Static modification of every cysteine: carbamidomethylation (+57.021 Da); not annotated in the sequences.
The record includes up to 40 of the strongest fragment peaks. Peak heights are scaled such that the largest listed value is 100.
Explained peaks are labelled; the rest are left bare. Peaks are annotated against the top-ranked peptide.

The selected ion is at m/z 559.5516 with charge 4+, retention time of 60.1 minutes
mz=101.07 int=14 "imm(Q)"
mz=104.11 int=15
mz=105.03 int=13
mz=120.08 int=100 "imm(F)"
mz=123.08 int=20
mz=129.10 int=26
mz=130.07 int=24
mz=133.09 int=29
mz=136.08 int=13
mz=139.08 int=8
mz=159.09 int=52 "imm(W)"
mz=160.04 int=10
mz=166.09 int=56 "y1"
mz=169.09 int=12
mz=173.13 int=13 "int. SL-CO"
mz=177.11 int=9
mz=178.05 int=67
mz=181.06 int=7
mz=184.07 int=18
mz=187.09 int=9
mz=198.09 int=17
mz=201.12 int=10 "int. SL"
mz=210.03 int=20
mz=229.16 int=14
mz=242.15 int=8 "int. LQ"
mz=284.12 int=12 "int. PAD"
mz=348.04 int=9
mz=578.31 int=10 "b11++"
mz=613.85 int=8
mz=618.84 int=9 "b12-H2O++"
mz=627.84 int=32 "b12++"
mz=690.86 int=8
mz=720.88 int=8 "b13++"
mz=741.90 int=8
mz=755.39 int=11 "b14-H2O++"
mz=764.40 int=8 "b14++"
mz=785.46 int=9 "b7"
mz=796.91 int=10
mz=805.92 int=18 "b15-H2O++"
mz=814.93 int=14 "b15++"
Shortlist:
* KRVDASKPADSVWSTLQSLF (confidence 90%)
Calculated mass: 2234.1695 Da; Precursor mass error: +3.5 ppm; Share of listed intensity explained: 51%; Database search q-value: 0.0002; Stretches of unproven order: K1-K7, P8-S11, L16-L19

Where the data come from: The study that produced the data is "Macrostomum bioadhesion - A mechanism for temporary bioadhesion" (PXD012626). The biological source of the sample is Macrostomum lignano. Sample details: strain: DV1; material: tail tissue; extract: deglycosylated. Proteolysis: Lys-N. Spectra were acquired by HCD fragmentation; the instrument was Q Exactive.